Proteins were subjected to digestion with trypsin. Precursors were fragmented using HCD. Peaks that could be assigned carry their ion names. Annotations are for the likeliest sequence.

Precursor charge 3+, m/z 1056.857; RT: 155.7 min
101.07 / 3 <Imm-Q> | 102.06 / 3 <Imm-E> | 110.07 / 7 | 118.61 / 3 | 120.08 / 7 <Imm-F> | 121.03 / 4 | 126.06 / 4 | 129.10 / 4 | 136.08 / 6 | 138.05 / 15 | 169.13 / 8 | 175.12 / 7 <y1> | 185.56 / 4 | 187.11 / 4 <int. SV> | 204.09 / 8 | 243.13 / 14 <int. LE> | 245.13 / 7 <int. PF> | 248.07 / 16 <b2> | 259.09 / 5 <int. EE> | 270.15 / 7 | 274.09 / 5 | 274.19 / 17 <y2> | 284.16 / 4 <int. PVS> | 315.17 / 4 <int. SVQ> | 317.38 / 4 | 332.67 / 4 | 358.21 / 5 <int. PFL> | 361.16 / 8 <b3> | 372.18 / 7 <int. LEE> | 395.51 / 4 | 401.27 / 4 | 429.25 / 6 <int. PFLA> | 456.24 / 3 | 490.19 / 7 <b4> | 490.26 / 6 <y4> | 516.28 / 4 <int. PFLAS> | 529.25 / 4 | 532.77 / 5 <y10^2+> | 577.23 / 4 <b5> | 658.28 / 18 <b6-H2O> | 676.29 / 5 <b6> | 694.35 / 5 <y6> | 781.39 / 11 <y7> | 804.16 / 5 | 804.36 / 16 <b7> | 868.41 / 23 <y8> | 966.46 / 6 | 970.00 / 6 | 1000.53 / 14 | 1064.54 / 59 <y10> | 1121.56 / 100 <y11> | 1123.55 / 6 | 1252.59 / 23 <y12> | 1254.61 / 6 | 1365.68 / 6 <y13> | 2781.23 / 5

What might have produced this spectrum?
SC[Carbamidomethyl]LESVQPFLASILEELMGPVSSGFSEVR
Match confidence: very high, 99%
Not ruled out: none

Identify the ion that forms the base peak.
m/z 1121.56 corresponds to y11, i.e. the last 11 residues (GPVSSGFSEVR), charge 1+.

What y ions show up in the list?
y1, y2, y4, y6, y7, y8, y10, y11, y12 and y13.